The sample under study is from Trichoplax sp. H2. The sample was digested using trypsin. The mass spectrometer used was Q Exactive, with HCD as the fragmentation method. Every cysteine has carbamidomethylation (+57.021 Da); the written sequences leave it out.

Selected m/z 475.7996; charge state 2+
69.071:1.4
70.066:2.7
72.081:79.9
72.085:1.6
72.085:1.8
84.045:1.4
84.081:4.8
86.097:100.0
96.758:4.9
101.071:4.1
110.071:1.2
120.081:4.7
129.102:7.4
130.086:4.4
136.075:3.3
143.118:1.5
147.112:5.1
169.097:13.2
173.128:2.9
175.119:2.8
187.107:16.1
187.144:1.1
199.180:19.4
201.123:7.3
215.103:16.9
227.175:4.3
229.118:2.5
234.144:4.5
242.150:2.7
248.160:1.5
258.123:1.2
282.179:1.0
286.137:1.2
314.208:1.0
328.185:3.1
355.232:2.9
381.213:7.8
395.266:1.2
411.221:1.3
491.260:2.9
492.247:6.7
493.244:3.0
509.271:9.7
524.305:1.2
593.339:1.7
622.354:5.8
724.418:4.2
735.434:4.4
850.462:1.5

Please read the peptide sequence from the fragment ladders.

A precursor at m/z 475.7996 with charge 2+ means a neutral mass of 949.585 Da.

Starting from water plus a proton (19.018), the y series reads from the C-terminus:
y1 147.112: +128.094 = K
y2 248.160: +101.048 = T
y3 411.221: +163.061 = Y
y4 524.305: +113.084 = L/I
y6 724.418: +200.113 = a gap that fits L/I + S, or T + V (order open)
Subtracting the last y ion from MH+: 226.17 = possibly L/I + L/I

With a proton (1.007) as the starting point, the b ladder from the N-terminus reads:
b2 227.175: +226.168 = possibly L/I + L/I
b3 314.208: +87.033 = S

Given the precursor mass, the b ion at 314.208 and the y ion at 524.305 break bonds that are 113.09 apart: L/I

Together the steps give [226.168 Da]SLLYTK, with each open stretch written as its mass. Read L as L or I.

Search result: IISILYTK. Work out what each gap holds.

Gap 226.168 -> II (226.168)
The peptide's calculated mass is 949.585 Da.

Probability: 0.99
Interpreted peaks:
84.08 K-NH3 immonium
86.10 L/I immonium
129.10 y1-H2O
130.09 y1-NH3
136.08 Y immonium
147.11 y1
199.18 a2
227.18 b2
248.16 y2
314.21 b3
411.22 y3
524.31 y4
724.42 y6
Another precursor seems to contribute: VDLIQFSK, charge 2, m/z 475.27; its peaks: b2 215.10, y2 234.14, b3 328.19, y3 381.21, y4 509.27, y5 622.35, y6 735.43, y7 850.46